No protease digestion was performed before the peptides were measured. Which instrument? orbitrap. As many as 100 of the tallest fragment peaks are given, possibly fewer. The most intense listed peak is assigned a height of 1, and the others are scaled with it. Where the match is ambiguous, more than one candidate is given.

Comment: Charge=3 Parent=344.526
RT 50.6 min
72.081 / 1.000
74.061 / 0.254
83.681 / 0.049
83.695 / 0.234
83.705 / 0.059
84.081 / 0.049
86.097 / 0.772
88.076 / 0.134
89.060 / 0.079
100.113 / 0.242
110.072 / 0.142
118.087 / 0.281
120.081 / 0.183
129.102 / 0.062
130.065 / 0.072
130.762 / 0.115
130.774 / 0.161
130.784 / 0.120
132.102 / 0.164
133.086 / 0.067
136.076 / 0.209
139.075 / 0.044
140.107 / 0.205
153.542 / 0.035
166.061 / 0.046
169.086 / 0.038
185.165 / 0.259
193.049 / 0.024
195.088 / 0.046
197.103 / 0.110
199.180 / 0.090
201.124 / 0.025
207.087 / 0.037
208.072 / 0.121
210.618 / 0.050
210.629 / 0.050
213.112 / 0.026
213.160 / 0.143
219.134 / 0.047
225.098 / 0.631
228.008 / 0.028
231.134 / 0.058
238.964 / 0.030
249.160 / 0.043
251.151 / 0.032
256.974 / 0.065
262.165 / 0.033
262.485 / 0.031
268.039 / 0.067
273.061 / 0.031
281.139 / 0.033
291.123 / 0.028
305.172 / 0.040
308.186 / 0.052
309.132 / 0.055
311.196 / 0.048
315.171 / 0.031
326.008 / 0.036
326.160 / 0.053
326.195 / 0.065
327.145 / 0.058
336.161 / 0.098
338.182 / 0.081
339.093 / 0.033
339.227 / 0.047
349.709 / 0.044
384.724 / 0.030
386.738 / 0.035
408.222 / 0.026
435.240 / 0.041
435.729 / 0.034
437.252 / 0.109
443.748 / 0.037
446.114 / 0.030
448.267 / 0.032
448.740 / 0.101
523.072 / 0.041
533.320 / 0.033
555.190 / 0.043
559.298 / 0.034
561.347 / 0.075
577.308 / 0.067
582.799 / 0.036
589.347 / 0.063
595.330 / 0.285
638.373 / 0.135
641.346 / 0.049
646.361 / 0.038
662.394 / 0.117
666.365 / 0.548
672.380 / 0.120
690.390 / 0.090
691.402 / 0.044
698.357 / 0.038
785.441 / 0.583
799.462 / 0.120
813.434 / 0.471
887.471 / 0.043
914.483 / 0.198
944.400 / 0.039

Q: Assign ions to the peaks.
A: [(118.087, "y1"), (219.134, "y2"), (225.098, "b2"), (338.182, "b3"), (595.330, "b5"), (666.365, "b6"), (813.434, "b7"), (914.483, "b8"), (201.124, "y2-18"), (207.087, "b2-18"), (448.740, "b8-18^2+"), (197.103, "a2"), (638.373, "a6"), (785.441, "a7"), (251.151, "internal-HI"), (72.081, "imm. V"), (74.061, "imm. T"), (86.097, "imm. L/I"), (110.072, "imm. H"), (120.081, "imm. F")]

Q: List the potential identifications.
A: SHITRAFTV
Reliability: very strong, 99%

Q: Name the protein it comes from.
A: NPC intracellular cholesterol transporter 1 (NPC1, O15118), residues 1169 to 1177.